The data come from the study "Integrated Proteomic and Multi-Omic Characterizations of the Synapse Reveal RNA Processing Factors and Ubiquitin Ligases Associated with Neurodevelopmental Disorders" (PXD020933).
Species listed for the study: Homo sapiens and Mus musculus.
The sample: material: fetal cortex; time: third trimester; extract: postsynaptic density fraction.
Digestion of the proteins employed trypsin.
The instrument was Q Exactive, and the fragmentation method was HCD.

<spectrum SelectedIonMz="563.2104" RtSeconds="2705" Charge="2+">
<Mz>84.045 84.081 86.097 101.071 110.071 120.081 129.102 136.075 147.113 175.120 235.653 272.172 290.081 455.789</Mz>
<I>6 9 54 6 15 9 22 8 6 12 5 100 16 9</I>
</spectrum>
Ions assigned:
175.120 → y(1)+
272.172 → y(2)+
290.081 → b(2)+
84.045 → imm(E-H2O)
101.071 → imm(Q)
Best match: C(cam)EQC(cam)EM(ox)PR (confidence 90%)
Modifications: carbamidomethylation on C1, carbamidomethylation on C4 and oxidation on M6 | Molecular formula: C41H68N14O17S3 | Theoretical neutral mass: 1124.4049 Da | Mass error: +1.2 ppm | Cleavages seen: 3 of 7